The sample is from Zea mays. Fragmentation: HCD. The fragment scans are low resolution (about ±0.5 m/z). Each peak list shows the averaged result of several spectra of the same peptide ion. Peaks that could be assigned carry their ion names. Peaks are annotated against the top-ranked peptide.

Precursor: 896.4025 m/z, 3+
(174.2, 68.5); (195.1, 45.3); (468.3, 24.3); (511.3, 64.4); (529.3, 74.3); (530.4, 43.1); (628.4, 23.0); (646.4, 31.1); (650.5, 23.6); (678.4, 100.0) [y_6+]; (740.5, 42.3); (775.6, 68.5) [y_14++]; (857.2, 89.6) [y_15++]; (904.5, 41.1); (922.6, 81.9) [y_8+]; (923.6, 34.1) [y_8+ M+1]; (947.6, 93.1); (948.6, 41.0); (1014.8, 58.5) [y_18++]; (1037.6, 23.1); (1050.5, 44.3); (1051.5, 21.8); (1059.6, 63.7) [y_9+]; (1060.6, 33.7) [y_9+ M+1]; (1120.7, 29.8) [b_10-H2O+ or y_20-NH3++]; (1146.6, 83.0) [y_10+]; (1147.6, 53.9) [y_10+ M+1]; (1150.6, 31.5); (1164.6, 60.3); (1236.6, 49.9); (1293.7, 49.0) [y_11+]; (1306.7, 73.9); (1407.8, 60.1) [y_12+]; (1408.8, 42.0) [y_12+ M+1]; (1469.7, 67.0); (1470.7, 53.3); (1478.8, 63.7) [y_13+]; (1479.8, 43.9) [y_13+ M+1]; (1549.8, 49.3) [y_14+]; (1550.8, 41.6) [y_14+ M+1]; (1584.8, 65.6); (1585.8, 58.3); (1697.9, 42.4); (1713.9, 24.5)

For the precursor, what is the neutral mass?
In daltons, 2686.186, from (m/z − 1.00728) × 3.

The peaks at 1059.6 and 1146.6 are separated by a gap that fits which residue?
With a residue mass of 87.0, serine (S) matches the gap of 87.0.

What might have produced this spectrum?
SIETDNSLDYAANFSHMLGFDDPK, probability 99%

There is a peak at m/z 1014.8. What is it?
m/z: 1014.8 | Ion: y_18++ | Description: the last 18 residues (SLDYAANFSHMLGFDDPK), charge 2+